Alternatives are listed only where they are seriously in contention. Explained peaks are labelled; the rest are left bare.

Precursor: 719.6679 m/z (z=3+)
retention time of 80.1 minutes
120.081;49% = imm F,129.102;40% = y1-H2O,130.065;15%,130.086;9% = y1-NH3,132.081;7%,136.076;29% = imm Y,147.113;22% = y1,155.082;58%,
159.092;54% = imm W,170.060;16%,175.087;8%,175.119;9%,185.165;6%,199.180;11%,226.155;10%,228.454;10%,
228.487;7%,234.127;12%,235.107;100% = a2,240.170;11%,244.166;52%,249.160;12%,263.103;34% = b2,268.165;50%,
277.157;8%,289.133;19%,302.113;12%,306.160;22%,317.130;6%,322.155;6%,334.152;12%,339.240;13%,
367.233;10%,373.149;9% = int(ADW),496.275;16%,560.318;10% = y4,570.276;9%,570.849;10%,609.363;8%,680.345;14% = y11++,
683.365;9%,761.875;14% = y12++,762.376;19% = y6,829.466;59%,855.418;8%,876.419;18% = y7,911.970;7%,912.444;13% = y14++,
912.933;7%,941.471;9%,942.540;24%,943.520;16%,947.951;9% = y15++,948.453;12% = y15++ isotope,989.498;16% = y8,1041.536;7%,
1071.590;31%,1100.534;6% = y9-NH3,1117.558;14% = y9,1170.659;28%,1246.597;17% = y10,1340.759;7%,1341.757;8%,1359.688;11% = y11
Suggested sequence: DFADWYLEQLNSDREQK (confidence 0.99)
Mods: none
Mass error: +0.4 ppm
Bond coverage: 11 of 16
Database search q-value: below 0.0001
From protein: Ras GTPase-activating-like protein IQGAP3 (IQGAP3, Q86VI3)
Protein positions: 329-345
Taxon: Homo sapiens
Precursor neutral mass: 2155.982 Da
Order taken from the database: D1-F2, D4-W5, S12-D13, R14-Q16

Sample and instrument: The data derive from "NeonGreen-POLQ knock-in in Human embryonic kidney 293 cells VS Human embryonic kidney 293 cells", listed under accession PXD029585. Source organism: Homo sapiens. Sample conditions: strain: HEK-293T; material: nuclear extract; extract: mNeonGreen-Trap immunoprecipitation. Proteins were cut into peptides with trypsin. Instrument used: Orbitrap Exploris 480. Fragmentation used: HCD.